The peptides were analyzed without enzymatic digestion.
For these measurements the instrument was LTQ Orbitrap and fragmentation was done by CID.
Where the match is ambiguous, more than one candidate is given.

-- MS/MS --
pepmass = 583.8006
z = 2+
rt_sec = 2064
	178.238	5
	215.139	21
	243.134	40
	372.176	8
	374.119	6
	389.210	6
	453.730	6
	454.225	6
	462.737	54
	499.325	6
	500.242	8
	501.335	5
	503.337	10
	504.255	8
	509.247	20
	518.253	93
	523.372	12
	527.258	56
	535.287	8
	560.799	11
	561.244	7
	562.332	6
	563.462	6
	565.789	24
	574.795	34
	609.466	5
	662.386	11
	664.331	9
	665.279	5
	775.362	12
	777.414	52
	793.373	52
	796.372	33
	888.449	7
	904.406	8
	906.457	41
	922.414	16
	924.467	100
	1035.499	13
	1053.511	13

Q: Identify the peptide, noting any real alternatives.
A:
1. IEKKYDEEL (99%)

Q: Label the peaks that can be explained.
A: a2+ (215.139) | b2+ (243.134) | y3-H2O+ (372.176) | DEE internal (374.119) | b6++ (389.210) | b7++ (453.730) | y7-NH3++ (454.225) | y7++ (462.737) | b4+ (499.325) | b8-H2O++ (509.247) | b8++ (518.253) | y8++ (527.258) | KKYD internal (535.287) | parent-H2O++ (574.795) | b5+ (662.386) | b6+ (777.414) | y6+ (796.372) | b7-H2O+ (888.449) | b7+ (906.457) | y7+ (924.467) | b8+ (1035.499) | y8+ (1053.511)

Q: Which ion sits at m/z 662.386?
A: m/z 662.386 = b5+; the first 5 residues (IEKKY), charge 1+.

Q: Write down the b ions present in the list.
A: b2, b4, b5, b6, b7 and b8.

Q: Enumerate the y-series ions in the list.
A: y6, y7 and y8.

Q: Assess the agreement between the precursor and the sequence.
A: Calculated m/z: 583.8006; error: 0.0 ppm.